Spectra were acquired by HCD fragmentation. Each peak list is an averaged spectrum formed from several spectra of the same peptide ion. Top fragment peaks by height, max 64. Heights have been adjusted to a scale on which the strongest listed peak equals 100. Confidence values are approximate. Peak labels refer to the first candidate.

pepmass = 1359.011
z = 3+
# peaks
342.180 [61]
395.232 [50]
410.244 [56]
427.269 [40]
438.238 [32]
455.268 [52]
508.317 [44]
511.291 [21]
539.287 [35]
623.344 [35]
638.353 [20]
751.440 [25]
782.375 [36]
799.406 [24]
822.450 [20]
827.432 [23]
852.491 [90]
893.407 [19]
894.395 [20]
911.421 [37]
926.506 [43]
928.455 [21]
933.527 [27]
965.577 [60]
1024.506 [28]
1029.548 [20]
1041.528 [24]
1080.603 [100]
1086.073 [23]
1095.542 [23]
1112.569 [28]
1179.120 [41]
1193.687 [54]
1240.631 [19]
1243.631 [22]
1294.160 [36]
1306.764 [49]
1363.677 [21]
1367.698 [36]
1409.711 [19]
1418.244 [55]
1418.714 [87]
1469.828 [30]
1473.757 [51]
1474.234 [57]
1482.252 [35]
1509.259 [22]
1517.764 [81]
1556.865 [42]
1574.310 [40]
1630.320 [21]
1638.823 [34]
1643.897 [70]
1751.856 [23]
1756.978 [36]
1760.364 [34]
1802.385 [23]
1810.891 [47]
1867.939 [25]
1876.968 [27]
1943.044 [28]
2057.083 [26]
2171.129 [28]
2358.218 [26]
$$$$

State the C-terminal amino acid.
K, lysine.

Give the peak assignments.
395.232  y3 +FTK
508.317  y4 +I
623.344  y5 +D
751.440  y6 +K
852.491  y7 +T
965.577  y8 +I
1080.603  y9 +D
1193.687  y10 +I
1306.764  y11 +L
1469.828  y12 +Y
1556.865  y13 +S
1643.897  y14 +S
822.450  y14++
1756.978  y15 +L
1943.044  y17 +GE
2057.083  y18 +N
2171.129  y19 +N
1086.073  y19++
1179.120  y20++ +W
1243.631  y21++ +E
1294.160  y22++ +T
1367.698  y23++ +F
1418.244  y24++ +T
1482.252  y25++ +Q
1517.764  y26++ +A
1574.310  y27++ +L
1638.823  y28++ +E
1760.364  y30++ +NE
1810.891  y31++ +T
342.180  b4
455.268  b5 +L
799.406  b8 +TNE
928.455  b9 +E
1041.528  b10 +L
1112.569  b11 +A
1240.631  b12 +Q
1409.711  y24-NH3++
1473.757  y25-NH3++
1509.259  y26-NH3++
1630.320  y28-NH3++
1751.856  y30-NH3++
1802.385  y31-NH3++
438.238  b5-NH3
539.287  b6-NH3
782.375  b8-NH3
911.421  b9-NH3
1024.506  b10-NH3
1095.542  b11-NH3
427.269  a5

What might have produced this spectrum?
GGLNLTNEELAQTFTEWNNGELSSYLIDITKDIFTK
ID confidence: 99%

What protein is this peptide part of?
6-phosphogluconate dehydrogenase, decarboxylating (gnd, P00350), residues 206 to 241.